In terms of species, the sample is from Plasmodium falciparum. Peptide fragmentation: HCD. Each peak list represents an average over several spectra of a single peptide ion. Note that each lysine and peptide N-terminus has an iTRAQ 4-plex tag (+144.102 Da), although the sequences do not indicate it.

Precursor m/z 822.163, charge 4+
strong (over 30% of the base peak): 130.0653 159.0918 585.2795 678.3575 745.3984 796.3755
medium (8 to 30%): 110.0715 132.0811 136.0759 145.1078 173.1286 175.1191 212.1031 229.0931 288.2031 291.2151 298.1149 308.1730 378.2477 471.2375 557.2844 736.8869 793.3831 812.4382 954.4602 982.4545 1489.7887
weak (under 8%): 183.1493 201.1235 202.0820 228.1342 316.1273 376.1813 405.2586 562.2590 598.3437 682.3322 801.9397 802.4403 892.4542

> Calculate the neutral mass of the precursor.
Result 3284.623 Da; calc: (m/z − 1.00728) × 4.

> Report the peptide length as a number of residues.
24 residues.

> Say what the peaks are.
mz,ion
175.12,y1 +R
288.20,y2 +I
678.36,y5 +FNE
793.38,y6 +D
892.45,y7 +V
1489.79,y11
745.40,y11++
801.94,y12++ +I
308.17,b1 +Y
471.24,b2 +Y
585.28,b3 +N
682.33,b4 +P
796.38,b5 +N
982.45,b6 +W
736.89,y11-NH3++
557.28,a3
954.46,a6
173.13,int(SL-CO)
201.12,int(SL)
202.08,int(NS)
212.10,int(NP)
228.13,int(LN)
229.09,int(NN)
298.11,int(NNS-H2O)
316.13,int(NNS)
598.34,int(PNNK)
812.44,int(PNNKVD)
136.08,Imm-Y
159.09,Imm-W
145.11,cleaved tag
802.44,y12++ isotope

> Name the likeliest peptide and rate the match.
1. YYNPNWWSLNNSIPNNKVDFNEIR	0.99

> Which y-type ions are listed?
y1, y2, y5, y6, y7, y11 and y12.

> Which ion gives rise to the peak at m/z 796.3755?
The peak at m/z 796.3755 is b5: the first 5 residues (YYNPN), charge 1+.

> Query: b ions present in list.
b1, b2, b3, b4, b5 and b6.